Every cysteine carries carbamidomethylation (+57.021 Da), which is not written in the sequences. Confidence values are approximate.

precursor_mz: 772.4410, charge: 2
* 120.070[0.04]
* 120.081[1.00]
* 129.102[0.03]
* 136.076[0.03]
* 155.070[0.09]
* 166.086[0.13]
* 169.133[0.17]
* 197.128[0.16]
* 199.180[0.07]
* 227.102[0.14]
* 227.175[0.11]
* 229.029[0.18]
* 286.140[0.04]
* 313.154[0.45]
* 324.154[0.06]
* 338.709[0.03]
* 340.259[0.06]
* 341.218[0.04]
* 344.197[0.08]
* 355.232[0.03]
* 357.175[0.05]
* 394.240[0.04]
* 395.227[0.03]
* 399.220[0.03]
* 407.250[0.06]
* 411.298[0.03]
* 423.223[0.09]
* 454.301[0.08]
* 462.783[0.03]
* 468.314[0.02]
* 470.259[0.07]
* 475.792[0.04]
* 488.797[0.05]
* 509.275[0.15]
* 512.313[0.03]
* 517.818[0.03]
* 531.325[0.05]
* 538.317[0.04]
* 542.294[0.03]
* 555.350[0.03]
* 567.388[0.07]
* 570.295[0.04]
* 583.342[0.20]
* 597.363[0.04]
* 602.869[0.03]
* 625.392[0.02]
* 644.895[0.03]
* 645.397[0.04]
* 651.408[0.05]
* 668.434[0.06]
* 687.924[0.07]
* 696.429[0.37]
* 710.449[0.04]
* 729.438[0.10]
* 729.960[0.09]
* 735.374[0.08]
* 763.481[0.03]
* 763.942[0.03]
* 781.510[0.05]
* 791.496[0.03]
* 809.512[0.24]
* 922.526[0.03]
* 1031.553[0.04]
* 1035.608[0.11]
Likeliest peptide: LLLAGVEIPEPVFF
Certainty: very high, 99%
Mods: none | Intensity explained: 67% | Cleavages seen: 10 of 13 | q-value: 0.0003 | Termini: one end was not made by the enzyme | Order taken from the database: P9-E10, P11-V12
Fragment matches: imm. F (120.081), y2 (313.154), b7 (696.429), b8 (809.512), internal PV-CO (169.133), internal PV (197.128), y4 (509.275), internal PE (227.102), y1 (166.086), b2 (227.175), b10 (1035.608), internal PEPV (423.223), y6 (735.374), internal PVF (344.197), b6 (567.388), a2 (199.180), b3 (340.259), internal PEP (324.154), a7 (668.434), internal AGVE (357.175), internal LAGV (341.218), internal GVE (286.140), internal PEPVF (570.295), internal GVEI (399.220), b8-H2O (791.496), internal LLAG (355.232), b4 (411.298), b5 (468.314)

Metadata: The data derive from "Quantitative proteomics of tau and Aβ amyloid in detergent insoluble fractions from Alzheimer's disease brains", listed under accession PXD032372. Sample source (organism): Homo sapiens. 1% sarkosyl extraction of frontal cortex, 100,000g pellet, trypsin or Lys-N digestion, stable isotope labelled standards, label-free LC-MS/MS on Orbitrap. Recorded for this sample: material: frontal cortex; clinical group: Alzheimer's disease. Protease used: trypsin. MS/MS on Orbitrap Eclipse, fragmentation by HCD.